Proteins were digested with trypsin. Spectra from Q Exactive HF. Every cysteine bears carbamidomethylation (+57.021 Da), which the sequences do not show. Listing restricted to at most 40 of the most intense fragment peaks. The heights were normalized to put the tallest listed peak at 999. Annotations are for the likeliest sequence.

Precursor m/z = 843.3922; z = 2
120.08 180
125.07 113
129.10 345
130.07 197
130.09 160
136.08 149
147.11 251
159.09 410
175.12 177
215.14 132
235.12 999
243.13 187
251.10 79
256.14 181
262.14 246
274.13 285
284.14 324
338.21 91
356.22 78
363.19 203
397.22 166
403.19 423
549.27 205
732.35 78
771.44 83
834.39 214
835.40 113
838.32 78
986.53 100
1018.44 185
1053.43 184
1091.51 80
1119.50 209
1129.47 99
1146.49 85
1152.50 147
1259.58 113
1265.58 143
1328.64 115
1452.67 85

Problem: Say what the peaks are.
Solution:
* 129.10 = y1-H2O
* 130.09 = y1-NH3
* 147.11 = y1
* 159.09 = imm W
* 235.12 = b2
* 256.14 = internal PW-CO
* 262.14 = y2
* 284.14 = internal PW
* 363.19 = y3
* 397.22 = internal PWL
* 403.19 = b3-H2O
* 549.27 = y4
* 834.39 = parent-H2O(2+)
* 1053.43 = y8
* 1119.50 = b9-H2O
* 1152.50 = y9
* 1265.58 = y10

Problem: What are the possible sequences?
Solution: HPWLVTNCEWTDK
Assignment confidence: firm, 99%

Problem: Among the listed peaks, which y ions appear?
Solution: y1, y2, y3, y4, y8, y9 and y10.